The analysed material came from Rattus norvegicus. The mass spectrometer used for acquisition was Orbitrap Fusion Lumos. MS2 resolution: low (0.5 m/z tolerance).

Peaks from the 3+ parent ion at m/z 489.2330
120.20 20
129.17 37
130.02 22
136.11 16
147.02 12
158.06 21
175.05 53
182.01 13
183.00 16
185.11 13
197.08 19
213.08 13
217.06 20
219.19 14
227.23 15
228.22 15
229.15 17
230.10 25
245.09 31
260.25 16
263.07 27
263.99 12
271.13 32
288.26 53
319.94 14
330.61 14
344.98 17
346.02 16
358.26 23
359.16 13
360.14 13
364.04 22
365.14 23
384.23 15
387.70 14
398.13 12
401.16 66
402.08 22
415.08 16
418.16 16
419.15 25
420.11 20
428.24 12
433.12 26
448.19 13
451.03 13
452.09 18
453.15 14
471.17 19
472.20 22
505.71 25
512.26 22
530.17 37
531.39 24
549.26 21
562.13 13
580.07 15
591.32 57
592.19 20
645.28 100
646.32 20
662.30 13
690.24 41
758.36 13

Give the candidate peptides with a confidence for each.
DM(+15.99)TSEQLDEILR
Estimated probability: 0.99

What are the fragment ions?
y1: 175.05
b2: 263.07
y2: 288.26
b3: 364.04
y3: 401.16
y3 iso1: 402.08
b4: 451.03
y4-H2O: 512.26
y4: 530.17
b5-H2O: 562.13
b5: 580.07
y5: 645.28
y6: 758.36

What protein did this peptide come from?
Sodium/potassium-transporting ATPase subunit alpha-2 (Atp1a2, P06686), residues 669 to 680.

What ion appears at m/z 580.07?
mz=580.07; ion=b5; description=the first 5 residues (DMTSE), charge 1+

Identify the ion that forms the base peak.
Assignment for m/z 645.28: y5, i.e. the last 5 residues (DEILR), charge 1+.